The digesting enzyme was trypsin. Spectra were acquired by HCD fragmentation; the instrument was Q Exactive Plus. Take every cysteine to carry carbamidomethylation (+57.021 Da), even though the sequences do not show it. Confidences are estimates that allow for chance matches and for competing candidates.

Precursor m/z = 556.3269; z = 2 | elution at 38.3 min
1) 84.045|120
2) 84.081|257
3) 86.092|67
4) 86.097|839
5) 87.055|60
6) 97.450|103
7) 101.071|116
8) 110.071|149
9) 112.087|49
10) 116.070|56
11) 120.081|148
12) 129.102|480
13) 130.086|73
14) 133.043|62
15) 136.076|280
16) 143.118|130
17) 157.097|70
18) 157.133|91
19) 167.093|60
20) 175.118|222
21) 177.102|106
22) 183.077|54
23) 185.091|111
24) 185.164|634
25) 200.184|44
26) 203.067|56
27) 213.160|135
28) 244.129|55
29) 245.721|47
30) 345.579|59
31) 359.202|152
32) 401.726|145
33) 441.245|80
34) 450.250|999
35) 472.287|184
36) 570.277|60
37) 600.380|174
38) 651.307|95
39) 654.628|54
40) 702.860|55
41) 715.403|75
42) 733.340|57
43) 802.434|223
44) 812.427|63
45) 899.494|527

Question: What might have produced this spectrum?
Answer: {"LVPSDKLSPR": "very strong"}

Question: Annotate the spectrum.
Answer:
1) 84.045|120 ?
2) 84.081|257 imm. K-NH3
3) 86.092|67 ?
4) 86.097|839 imm. L/I
5) 87.055|60 ?
6) 97.450|103 ?
7) 101.071|116 ?
8) 110.071|149 ?
9) 112.087|49 imm. R-NH3
10) 116.070|56 ?
11) 120.081|148 ?
12) 129.102|480 ?
13) 130.086|73 ?
14) 133.043|62 ?
15) 136.076|280 ?
16) 143.118|130 ?
17) 157.097|70 int. PS-CO
18) 157.133|91 ?
19) 167.093|60 ?
20) 175.118|222 y1
21) 177.102|106 ?
22) 183.077|54 ?
23) 185.091|111 int. PS
24) 185.164|634 a2
25) 200.184|44 ?
26) 203.067|56 int. SD
27) 213.160|135 b2
28) 244.129|55 int. DK
29) 245.721|47 ?
30) 345.579|59 ?
31) 359.202|152 y3
32) 401.726|145 y7 2+
33) 441.245|80 y8-H2O 2+
34) 450.250|999 y8 2+
35) 472.287|184 y4
36) 570.277|60 ?
37) 600.380|174 y5
38) 651.307|95 ?
39) 654.628|54 ?
40) 702.860|55 ?
41) 715.403|75 y6
42) 733.340|57 ?
43) 802.434|223 y7
44) 812.427|63 ?
45) 899.494|527 y8

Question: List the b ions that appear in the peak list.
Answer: b2.

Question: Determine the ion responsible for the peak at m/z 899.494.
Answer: Ion y8 is the peak at m/z 899.494: the last 8 residues (PSDKLSPR), charge 1+.

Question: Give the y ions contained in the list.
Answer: y1, y3, y4, y5, y6, y7 and y8.

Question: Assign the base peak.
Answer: m/z 450.250 corresponds to y8 2+, i.e. the last 8 residues (PSDKLSPR), charge 2+.